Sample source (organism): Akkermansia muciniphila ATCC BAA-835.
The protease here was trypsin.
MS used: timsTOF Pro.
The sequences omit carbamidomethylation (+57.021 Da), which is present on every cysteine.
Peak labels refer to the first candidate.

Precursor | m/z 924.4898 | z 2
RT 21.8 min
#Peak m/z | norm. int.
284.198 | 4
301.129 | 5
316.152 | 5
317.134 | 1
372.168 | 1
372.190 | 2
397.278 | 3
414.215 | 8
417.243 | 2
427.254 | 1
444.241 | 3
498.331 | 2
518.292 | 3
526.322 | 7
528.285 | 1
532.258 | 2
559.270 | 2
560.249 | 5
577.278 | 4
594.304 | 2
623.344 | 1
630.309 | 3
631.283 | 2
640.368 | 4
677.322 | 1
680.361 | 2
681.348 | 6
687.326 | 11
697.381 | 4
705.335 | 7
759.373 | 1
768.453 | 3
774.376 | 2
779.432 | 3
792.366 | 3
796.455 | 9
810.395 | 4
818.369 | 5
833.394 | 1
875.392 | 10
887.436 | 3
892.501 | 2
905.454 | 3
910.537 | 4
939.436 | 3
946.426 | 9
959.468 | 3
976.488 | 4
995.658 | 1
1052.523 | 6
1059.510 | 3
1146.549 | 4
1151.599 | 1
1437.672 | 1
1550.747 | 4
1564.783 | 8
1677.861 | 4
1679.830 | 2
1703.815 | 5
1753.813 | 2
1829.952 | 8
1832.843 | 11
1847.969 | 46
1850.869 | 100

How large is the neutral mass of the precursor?
Mass (neutral) 1846.965 Da, computed as (m/z − 1.00728) × 2.

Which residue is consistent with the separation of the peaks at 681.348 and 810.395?
Taking the difference yields 129.047, in agreement with glutamate (E), residue mass 129.043.

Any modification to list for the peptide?
Nope.

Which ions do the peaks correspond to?
y3 = 417.243, y4 = 518.292, y5 = 681.348, y6 = 810.395, y7 = 939.436, y8 = 1052.523, y9 = 1151.599, y13 = 1564.783, y14 = 1677.861, b3 = 284.198, b4 = 397.278, b5 = 526.322, b6 = 640.368, b7 = 697.381, b8 = 796.455, y13-NH3++ = 774.376, b6-NH3 = 623.344, b7-NH3 = 680.361, b8-NH3 = 779.432, b9-NH3 = 892.501, a5 = 498.331, parent = 1847.969, internal ALLE = 427.254

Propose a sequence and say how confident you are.
VALLENGVLEEYTIER [secure, 99%]

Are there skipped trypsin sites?
Zero missed sites.

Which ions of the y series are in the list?
y3, y4, y5, y6, y7, y8, y9, y13 and y14.

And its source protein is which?
Ribonuclease G (Amuc_0541, B2UP09), residues 17 to 32.

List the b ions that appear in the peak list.
b3, b4, b5, b6, b7 and b8.